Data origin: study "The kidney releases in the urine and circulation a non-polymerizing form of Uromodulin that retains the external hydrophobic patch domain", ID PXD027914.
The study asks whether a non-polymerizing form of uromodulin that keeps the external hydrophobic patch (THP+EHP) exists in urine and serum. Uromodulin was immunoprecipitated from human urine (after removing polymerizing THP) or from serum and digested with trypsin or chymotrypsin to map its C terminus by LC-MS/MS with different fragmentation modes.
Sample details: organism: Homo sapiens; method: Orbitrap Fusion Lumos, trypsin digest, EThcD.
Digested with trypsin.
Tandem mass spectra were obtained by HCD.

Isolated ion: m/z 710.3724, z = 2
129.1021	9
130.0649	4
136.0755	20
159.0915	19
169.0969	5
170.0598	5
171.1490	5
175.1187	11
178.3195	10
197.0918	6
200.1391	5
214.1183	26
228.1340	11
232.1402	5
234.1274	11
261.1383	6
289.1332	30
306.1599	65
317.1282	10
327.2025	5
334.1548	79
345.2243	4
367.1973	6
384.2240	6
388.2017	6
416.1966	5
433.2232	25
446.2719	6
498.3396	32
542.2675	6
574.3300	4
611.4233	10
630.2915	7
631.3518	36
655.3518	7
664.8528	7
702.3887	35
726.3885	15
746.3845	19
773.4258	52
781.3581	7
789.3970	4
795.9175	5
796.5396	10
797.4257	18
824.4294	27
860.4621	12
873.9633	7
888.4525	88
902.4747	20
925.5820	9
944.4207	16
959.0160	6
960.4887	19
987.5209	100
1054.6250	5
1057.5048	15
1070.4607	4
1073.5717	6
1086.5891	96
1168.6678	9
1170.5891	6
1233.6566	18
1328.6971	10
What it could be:
- WFVVDAAGQTLGR (secure, 99%)
Modified residues: none
Monoisotopic mass: 1418.7306 Da
Precursor error: -0.3 ppm
Share of listed intensity explained: 58%
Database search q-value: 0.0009
Specificity: one end was not made by the enzyme
Fragment ions:
987.5209  y10
1086.5891  y11
888.4525  y9
334.1548  b2
306.1599  a2
773.4258  y8
631.3518  y6
702.3887  y7
433.2232  b3
159.0915  immonium W
1233.6566  y12
1057.5048  b10-H2O
175.1187  y1
1170.5891  b11-H2O
446.2719  y4
232.1402  y2
789.3970  b7
345.2243  y3
574.3300  y5